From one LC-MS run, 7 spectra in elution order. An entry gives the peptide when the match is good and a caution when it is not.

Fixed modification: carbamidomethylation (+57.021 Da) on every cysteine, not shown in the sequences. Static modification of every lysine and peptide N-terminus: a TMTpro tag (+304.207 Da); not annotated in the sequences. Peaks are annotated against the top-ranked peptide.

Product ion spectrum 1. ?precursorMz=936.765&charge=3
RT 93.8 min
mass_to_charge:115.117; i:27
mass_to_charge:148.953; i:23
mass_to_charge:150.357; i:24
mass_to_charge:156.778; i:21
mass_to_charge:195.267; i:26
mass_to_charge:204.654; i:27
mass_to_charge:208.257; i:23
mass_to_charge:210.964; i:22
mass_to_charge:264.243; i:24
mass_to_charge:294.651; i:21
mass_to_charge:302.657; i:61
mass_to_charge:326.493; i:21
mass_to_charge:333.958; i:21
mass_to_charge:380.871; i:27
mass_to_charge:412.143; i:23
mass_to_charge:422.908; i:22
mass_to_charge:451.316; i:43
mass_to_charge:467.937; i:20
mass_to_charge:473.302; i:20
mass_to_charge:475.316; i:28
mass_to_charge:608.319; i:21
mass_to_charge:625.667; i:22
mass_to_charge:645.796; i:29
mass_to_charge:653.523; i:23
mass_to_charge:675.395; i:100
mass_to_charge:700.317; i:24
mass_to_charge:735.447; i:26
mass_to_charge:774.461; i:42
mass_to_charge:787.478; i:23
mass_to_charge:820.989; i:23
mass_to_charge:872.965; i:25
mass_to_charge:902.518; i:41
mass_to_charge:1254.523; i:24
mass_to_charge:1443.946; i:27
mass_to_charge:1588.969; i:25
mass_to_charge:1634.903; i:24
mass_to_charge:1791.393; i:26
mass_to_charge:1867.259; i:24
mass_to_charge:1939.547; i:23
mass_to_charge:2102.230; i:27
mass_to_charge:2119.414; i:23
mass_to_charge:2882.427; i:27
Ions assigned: 451.316 y1 +K; 475.316 b2 +GL; 675.395 b4 +AE; 774.461 b5 +V; 902.518 b6 +Q
Rank 1: GLAEVQQDGEAEEGATS[+79.9663]DGEK
Probability: 60%
Alternative assignments: GLAEVQQDGEAEEGAT[+79.9663]SDGEK 30%
The fragments leave the site open.

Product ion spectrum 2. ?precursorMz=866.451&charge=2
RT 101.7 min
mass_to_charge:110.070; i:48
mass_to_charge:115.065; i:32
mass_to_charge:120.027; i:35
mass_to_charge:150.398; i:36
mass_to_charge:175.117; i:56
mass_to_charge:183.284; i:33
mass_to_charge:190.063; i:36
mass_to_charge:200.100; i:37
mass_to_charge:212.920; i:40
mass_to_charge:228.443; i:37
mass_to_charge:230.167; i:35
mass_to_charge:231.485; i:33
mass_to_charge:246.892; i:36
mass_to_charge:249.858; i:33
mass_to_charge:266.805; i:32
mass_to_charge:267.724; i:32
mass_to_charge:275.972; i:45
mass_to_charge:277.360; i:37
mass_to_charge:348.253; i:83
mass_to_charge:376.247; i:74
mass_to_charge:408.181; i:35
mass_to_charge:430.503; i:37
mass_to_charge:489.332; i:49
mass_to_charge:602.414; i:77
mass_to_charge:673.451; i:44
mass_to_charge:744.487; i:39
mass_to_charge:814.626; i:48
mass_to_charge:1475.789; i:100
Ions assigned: 175.117 y1 +R; 376.247 b1 +A; 489.332 b2 +L; 602.414 b3 +I; 673.451 b4 +A; 744.487 b5 +A; 348.253 a1
Rank 1: ALIAAQYS[+79.9663]GAQVR
Probability: 50%
Alternative assignments: ALIAAQY[+79.9663]SGAQVR 45%
The fragments leave the site open.

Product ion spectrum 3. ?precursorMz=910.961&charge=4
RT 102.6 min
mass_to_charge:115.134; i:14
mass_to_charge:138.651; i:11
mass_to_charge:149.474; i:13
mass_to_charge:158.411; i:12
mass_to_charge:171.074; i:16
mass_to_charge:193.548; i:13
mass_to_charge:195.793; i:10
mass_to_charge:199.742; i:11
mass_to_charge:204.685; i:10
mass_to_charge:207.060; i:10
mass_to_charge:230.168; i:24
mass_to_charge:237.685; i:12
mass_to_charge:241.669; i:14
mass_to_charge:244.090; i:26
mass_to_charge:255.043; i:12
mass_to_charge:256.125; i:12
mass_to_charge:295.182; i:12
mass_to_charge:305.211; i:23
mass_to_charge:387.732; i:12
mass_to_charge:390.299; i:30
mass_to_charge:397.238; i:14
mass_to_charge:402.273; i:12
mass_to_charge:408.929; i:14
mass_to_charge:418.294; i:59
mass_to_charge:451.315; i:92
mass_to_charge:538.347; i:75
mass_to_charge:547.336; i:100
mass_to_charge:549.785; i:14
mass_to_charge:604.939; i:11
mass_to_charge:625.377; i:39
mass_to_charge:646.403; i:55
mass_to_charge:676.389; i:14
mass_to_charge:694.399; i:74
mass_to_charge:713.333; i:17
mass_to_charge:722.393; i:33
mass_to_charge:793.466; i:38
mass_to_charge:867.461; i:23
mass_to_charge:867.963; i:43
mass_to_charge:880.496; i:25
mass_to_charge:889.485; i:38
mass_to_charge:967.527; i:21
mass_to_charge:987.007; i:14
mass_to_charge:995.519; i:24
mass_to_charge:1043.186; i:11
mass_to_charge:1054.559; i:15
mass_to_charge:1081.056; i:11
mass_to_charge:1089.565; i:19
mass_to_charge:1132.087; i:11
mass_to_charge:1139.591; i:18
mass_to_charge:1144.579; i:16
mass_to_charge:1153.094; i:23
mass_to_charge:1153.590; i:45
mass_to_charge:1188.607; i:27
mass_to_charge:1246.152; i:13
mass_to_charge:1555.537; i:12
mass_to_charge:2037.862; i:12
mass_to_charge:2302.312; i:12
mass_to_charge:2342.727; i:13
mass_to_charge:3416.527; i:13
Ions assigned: 451.315 y1 +K; 538.347 y2 +S; 625.377 y3 +S; 418.294 b1 +I; 547.336 b2 +E; 646.403 b3 +V; 889.485 b5 +QD; 867.461 b14 2+; 1153.094 b20 2+; 1188.607 b21 2+ +A; 694.399 y4-H3PO4; 793.466 y5-H3PO4; 397.238 y5-H3PO4 2+; 880.496 y6-H3PO4; 967.527 y7-H3PO4; 1054.559 y8-H3PO4; 1144.579 b20-NH3 2+; 390.299 a1; 244.090 internal-QD; 256.125 internal-PSA; 305.211 intact tag; 867.963 b14 2+ isotope; 1153.590 b20 2+ isotope
Rank 1: IEVQDTSGGTTALRPSASTQALSSSVS[+79.9663]SSK
Probability: 98%
Modifications: phosphorylation on S27
Order not shown by the fragments: Q4-D5, T6-R14, P15-Q20, L22-S27

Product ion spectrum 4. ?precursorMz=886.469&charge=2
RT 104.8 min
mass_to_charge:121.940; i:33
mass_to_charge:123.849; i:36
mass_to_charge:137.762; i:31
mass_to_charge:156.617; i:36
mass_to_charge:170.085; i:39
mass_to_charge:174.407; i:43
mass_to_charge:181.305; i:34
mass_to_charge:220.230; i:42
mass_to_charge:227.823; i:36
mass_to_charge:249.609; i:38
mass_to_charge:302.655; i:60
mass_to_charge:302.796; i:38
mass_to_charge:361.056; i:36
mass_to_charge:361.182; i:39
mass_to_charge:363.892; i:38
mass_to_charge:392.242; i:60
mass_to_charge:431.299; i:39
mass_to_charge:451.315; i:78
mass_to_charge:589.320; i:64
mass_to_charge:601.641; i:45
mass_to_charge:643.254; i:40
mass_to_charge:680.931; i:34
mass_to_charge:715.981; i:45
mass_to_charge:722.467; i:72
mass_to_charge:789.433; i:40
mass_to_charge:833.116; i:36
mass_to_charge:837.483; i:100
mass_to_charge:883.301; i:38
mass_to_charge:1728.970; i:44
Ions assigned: 451.315 y1 +K; 722.467 y4 +ASL; 392.242 b1 +S; 589.320 b3-H3PO4; 789.433 b5-H3PO4; 837.483 p-H3PO4 2+
Rank 1: SQS[+79.9663]LSYASLK
Probability: 65%
Alternative assignments: SQSLS[+79.9663]YASLK 30%
The fragments leave the site open.

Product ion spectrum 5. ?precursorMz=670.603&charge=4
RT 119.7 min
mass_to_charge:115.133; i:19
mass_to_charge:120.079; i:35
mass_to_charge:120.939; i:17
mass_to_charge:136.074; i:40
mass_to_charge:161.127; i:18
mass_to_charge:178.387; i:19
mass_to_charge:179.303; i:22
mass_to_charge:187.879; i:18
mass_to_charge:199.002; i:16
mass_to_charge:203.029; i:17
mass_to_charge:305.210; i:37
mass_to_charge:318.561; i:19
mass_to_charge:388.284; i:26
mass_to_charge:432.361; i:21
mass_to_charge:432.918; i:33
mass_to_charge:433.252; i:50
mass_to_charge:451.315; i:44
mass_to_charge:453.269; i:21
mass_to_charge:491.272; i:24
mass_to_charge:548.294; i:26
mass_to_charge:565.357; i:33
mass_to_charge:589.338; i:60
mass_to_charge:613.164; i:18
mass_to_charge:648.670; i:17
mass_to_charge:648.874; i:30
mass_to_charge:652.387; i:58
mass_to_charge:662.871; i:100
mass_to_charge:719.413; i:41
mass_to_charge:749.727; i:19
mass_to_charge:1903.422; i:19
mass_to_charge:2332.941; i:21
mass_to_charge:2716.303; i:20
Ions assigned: 451.315 y1 +K; 565.357 y2 +N; 652.387 y3 +S; 491.272 b2 +EG; 548.294 b3 +G; 589.338 b6-H3PO4 2+; 662.871 b7-H3PO4 2+; 719.413 b8-H3PO4 2+; 120.079 imm(F); 136.074 imm(Y); 305.210 intact tag
Rank 1: EGGQKS[+79.9663]FLYSELSNK
Probability: 99%
Modifications: phosphorylation on S6
Order not shown by the fragments: E1-G2, Q4-L12

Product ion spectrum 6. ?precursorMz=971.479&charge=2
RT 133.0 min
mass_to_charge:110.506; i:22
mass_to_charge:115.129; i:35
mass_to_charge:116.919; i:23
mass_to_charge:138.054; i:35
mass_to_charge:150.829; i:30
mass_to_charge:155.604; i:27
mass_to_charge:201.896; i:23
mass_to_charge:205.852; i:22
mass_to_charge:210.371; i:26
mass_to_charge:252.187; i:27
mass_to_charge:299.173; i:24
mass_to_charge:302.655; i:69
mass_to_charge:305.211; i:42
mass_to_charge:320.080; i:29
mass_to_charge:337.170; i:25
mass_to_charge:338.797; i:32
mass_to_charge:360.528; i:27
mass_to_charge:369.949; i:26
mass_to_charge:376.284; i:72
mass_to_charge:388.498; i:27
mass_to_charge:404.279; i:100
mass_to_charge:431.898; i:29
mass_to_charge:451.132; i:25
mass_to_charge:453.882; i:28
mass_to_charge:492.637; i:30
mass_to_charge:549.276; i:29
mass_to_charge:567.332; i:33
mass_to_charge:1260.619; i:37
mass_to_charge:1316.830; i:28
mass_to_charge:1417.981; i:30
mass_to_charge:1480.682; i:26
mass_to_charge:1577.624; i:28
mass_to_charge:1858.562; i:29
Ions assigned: 549.276 y4; 1260.619 y11; 404.279 b1 +V; 376.284 a1
Rank 1: VPT[+79.9663]PDVSVVDLTCR
Probability: 60%

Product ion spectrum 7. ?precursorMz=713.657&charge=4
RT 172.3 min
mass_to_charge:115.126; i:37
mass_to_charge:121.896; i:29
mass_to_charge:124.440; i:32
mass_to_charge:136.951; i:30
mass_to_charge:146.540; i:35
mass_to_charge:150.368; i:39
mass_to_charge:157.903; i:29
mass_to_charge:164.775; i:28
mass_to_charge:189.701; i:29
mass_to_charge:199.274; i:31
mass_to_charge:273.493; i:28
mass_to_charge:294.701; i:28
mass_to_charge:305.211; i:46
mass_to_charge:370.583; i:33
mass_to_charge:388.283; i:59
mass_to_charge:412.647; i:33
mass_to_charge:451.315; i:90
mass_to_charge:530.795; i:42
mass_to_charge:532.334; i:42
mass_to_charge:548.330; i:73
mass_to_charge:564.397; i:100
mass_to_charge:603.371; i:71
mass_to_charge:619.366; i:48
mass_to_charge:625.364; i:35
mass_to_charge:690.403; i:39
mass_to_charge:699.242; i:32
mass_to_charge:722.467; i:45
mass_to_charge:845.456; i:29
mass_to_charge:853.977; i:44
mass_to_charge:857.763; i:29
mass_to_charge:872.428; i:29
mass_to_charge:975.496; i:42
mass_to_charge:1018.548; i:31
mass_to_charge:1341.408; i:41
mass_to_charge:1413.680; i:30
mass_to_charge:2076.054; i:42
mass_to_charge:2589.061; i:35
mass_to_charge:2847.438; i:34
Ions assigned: 451.315 y1 +K; 564.397 y2 +L; 722.467 y4 +SA; 532.334 b2 +IN; 603.371 b3 +A; 690.403 b4 +S; 975.496 b7-H3PO4; 853.977 b11-H3PO4 2+; 619.366 internal-AKD; 305.211 intact tag
Rank 1: INASTDS[+79.9663]LAKDLIVSALK
Probability: 75%
Alternative assignments: INAST[+79.9663]DSLAKDLIVSALK 20%
The fragments leave the site open.

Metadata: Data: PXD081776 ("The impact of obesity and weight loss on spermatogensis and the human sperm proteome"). The specimen is from Homo sapiens. Digestion protease: trypsin. Fragmentation was carried out by HCD, with Q Exactive as the instrument.